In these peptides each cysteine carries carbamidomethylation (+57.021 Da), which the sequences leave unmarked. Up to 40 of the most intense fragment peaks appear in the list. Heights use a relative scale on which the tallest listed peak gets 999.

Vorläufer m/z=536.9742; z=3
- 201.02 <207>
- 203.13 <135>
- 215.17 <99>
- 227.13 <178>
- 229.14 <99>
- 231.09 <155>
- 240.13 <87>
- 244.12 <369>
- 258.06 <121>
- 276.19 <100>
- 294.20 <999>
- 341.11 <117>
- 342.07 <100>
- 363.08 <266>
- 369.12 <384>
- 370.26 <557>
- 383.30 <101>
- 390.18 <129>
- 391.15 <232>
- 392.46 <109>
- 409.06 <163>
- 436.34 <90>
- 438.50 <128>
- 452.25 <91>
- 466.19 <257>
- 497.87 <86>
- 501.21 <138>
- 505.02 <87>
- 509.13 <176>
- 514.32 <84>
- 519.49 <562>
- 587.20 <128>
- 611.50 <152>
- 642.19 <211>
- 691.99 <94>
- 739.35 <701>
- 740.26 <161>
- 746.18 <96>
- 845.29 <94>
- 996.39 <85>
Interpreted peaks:
642.19  y6
739.35  y7 +P
370.26  y7++
996.39  y10 +ASV
691.99  y14++
227.13  b2 +IL
514.32  b5 +EGT
740.26  y7 M+1
Likeliest peptide: ILEGTVASVPPQGGRK (prob. 90%)
Elemental formula: C70H121N21O22; Calculated monoisotopic mass: 1607.8995 Da; Mass error: +0.8 ppm; Explained intensity: 25%; Bonds covered: 5 of 15; Protein match: ATP-dependent Clp protease ATP-binding subunit ClpX (clpX, P50866); Residues: 211-226; Precursor neutral mass: 1607.901 Da; Order not fixed by the main ion series: E3-T5, A7-V9, P11-K16

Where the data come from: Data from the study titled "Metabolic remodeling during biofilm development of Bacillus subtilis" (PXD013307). This sample is of Bacillus subtilis subsp. subtilis NCIB 3610 = ATCC 6051 = DSM 10 origin. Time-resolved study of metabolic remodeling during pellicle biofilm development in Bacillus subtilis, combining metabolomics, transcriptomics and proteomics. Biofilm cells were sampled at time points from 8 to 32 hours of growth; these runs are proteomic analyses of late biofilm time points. Experimental condition: strain: NCIB 3610; material: pellicle biofilm cells; time: 32 h. enzyme=trypsin. Note that fragmentation was by HCD. MS2 resolution: low (0.5 m/z tolerance).